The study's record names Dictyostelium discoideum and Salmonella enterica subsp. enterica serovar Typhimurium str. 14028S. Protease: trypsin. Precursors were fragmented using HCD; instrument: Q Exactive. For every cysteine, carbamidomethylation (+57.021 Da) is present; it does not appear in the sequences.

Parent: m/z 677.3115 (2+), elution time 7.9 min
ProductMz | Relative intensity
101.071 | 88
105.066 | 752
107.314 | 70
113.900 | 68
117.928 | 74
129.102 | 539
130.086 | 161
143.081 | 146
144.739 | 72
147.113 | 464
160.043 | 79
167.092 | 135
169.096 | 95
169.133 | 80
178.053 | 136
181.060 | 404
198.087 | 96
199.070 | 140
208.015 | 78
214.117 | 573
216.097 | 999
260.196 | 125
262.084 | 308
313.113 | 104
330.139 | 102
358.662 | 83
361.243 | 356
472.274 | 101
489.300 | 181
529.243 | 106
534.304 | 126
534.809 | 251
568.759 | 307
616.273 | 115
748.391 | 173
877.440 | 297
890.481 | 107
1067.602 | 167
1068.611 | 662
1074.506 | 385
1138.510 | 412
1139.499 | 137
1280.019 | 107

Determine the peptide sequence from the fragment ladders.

The neutral mass of the precursor (m/z 677.3115, 2+) is 1352.608 Da.

Here is the y series, read from the C-terminus and starting from water plus a proton (19.018):
y1 147.113: +128.095 = K
y2 260.196: +113.083 = L/I
y3 361.243: +101.047 = T
y4 489.300: +128.057 = Q
y6 748.391: +259.091 = a mass that would fit C(+57.02) + V, or M + Q
y7 877.440: +129.049 = E
y9 1138.510: +261.070 = a mass that would fit C(+57.02) + T, or M(+15.99) + N
From the final y ion to the whole peptide (MH+): 215.11 = a mass that would fit N + T, or Q + S

In the b series, reading runs from the N-terminus and begins at a proton (1.007):
b2 216.097: +215.090 = a mass that would fit N + T, or Q + S
b3 330.139: +114.042 = N

Joining the ladders at b 330.139 and y 877.440: 147.04 = M(+15.99)

From these steps alone: [215.090]NM[Oxidation]E[259.091]QTLK. Read L as L or I.

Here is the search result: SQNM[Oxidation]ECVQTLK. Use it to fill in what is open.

215.090 = SQ (calculated 215.091)
259.091 = C[Carbamidomethyl]V (calculated 259.099)
The whole peptide comes to 1352.606 Da, against 1352.608 measured.

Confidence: 99%
Marked peaks: 147.113 (y1) | 260.196 (y2) | 361.243 (y3) | 489.300 (y4) | 748.391 (y6) | 877.440 (y7) | 1138.510 (y9) | 216.097 (b2) | 330.139 (b3) | 129.102 (y1-H2O) | 130.086 (y1-NH3) | 472.274 (y4-NH3) | 198.087 (b2-H2O) | 199.070 (b2-NH3) | 313.113 (b3-NH3) | 101.071 (Q immonium)